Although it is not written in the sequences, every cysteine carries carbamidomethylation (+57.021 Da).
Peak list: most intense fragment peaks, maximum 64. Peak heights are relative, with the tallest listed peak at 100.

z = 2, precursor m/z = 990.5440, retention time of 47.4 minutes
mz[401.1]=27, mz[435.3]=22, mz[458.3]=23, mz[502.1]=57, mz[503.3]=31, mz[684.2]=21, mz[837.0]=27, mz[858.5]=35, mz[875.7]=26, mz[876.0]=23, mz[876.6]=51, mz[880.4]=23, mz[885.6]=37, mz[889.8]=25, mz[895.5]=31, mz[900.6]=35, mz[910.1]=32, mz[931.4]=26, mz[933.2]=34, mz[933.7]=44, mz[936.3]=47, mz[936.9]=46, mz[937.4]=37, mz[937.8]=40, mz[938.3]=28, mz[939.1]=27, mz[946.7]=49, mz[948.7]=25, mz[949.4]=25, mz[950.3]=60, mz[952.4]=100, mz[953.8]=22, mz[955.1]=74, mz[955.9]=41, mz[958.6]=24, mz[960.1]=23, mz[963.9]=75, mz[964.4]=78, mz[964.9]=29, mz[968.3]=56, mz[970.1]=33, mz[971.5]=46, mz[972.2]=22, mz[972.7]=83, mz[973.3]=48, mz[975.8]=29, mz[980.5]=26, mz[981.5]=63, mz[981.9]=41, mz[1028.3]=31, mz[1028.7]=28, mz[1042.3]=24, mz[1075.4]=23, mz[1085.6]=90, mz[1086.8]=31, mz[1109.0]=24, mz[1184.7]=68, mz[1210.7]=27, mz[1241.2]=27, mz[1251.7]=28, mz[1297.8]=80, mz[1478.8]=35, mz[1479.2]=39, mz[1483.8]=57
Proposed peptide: VINAVSVIVGPKEGDTPER
P(correct): 0.90
Other contenders: nothing close
Mods: none; Molecular formula: C86H146N24O29; Monoisotopic mass: 1979.0688 Da; Precursor error: +2.4 ppm; Intensity explained: 23%
Marked peaks: 401.1 y3+; 502.1 y4+; 875.7 y17-H2O++; 895.5 b9+; 931.4 y8+; 981.5 precursor-H2O++; 1028.3 y9+; 1085.6 y10+; 1184.7 y11+; 1297.8 y12+; 1478.8 b15+; 1483.8 y14+

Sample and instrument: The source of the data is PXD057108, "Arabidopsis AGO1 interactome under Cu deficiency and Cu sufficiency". The sample was taken from Arabidopsis thaliana. The sample: strain: Col-0; material: seedlings; time: 12 days growth; extract: Strep-Tactin affinity purification of TST-AGO1 complexes. Protease used: trypsin. Fragmentation: CID; instrument: Orbitrap Fusion. Low-resolution MS/MS; allow 0.5 m/z on fragment masses.